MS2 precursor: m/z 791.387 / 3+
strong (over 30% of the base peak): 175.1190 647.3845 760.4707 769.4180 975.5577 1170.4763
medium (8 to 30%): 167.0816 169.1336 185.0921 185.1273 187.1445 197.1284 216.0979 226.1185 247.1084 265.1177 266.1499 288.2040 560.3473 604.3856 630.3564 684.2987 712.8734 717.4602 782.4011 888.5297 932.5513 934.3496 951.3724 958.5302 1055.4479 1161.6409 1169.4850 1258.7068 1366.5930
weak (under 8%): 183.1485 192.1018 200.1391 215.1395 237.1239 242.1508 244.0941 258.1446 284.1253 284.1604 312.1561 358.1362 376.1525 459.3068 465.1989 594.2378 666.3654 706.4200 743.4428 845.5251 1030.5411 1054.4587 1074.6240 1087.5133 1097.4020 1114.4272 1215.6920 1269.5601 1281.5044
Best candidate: YTEAENQDYPSVSQISTK(+43.01)IR
Conf.: fairly high
Elemental formula: C101H158N28O38 | Monoisotopic mass: 2371.1292 Da | Matched intensity: 59% | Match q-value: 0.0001 | Protein match: Integrin beta (DPMN_036861, A0A9D4MDC5) | Protein positions: 175-194
Peaks accounted for: 175.1190 is y1+ | 288.2040 is y2+ | 459.3068 is y3+ | 560.3473 is y4+ | 647.3845 is y5+ | 760.4707 is y6+ | 888.5297 is y7+ | 975.5577 is y8+ | 1074.6240 is y9+ | 1161.6409 is y10+ | 1258.7068 is y11+ | 265.1177 is b2+ | 465.1989 is b4+ | 594.2378 is b5+ | 951.3724 is b8+ | 1114.4272 is b9+ | 630.3564 is y5-NH3+ | 743.4428 is y6-NH3+ | 958.5302 is y8-NH3+ | 247.1084 is b2-H2O+ | 376.1525 is b3-H2O+ | 934.3496 is b8-NH3+ | 1097.4020 is b9-NH3+ | 1281.5044 is b11-NH3+ | 237.1239 is a2+ | 167.0816 is internal PS-H2O | 185.0921 is internal PS | 216.0979 is internal SQ | 242.1508 is internal QI | 244.0941 is internal EN | 266.1499 is internal PSV-H2O | 284.1604 is internal PSV | 358.1362 is internal NQD

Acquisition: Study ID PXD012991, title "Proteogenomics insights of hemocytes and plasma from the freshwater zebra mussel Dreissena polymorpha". The material is from Dreissena polymorpha. Cleaved with trypsin. The instrument used was Q Exactive.